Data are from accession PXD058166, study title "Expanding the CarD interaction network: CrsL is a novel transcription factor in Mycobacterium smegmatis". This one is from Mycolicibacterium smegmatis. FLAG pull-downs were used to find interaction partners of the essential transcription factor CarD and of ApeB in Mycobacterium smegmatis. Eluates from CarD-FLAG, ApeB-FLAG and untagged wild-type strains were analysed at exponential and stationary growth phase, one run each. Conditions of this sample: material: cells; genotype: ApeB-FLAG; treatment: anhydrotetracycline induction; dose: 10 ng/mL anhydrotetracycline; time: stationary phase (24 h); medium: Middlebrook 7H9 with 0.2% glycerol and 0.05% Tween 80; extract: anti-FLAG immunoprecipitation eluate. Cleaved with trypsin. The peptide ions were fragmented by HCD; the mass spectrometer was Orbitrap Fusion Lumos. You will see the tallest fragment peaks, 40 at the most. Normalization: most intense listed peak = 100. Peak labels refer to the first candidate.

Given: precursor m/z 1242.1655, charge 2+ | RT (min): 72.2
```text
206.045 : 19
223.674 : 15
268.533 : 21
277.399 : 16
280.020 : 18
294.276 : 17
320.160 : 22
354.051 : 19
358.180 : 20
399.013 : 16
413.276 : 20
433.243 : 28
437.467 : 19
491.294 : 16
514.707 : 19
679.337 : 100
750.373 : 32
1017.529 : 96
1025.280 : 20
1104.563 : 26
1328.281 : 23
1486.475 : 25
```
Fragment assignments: y6 679.34, y7 +A 750.37, y10 +PGL 1017.53, y11 +S 1104.56, b3 +GYV 320.16, b4 +L 433.24, internal-LIVS 413.28
Likeliest peptide: GYVLIVSSLAAYAASPGLAPYNASK
Chance of being right: 90%
Modifications: none
Calculated mass: 2482.3108 Da
Explained intensity: 53%
Cleavages seen: 6 of 24
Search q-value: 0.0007
Protein's organism: Mycolicibacterium smegmatis
Precursor neutral mass: 2482.316 Da